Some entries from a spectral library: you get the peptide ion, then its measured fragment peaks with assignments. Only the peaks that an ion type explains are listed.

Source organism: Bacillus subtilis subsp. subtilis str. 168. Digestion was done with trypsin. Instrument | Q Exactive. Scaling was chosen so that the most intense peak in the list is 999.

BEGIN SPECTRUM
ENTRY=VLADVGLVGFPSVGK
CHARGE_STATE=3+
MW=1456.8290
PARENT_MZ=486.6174
# m/z  intensidade  atribuição
120.08  999  imm. F
129.10  143  y1-H2O
130.09  101  y1-NH3
147.11  103  y1
157.10  55  int. VG
167.08  100  int. PS-H2O
185.09  101  int. PS
185.17  247  a2
186.12  137  y2-H2O
204.13  165  y2
213.16  77  b2
244.15  67  y5(2+)
303.20  180  y3
399.22  88  b4
555.32  111  b6
691.38  285  y7
END SPECTRUM
Match probability: 99%

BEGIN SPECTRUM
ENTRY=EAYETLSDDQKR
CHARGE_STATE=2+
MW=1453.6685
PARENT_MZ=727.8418
# m/z  intensidade  atribuição
136.08  999  imm. Y
173.09  130  a2
175.12  90  y1
183.08  74  b2-H2O
201.09  444  b2
265.12  98  int. YE-CO
293.11  286  int. YE
431.27  95  y3
546.30  97  y4
661.33  106  y5
748.36  439  y6
861.44  203  y7
962.49  521  y8
END SPECTRUM
Match probability: 99%

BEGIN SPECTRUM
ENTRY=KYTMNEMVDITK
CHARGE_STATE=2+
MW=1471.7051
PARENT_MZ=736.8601
# m/z  intensidade  atribuição
101.11  26  a1
102.06  41  imm. E
104.05  22  imm. M
129.10  999  y1-H2O
130.09  170  y1-NH3
136.08  94  imm. Y
147.11  328  y1
230.15  56  y2-H2O
248.16  230  y2
275.14  49  b2-NH3
292.17  87  b2
361.24  91  y3
476.27  89  y4
706.37  32  y6
949.46  33  y8
1080.52  44  y9
1112.46  66  b9
1181.56  170  y10
1344.61  58  y11
1472.71  342  prec
END SPECTRUM
Match probability: 99%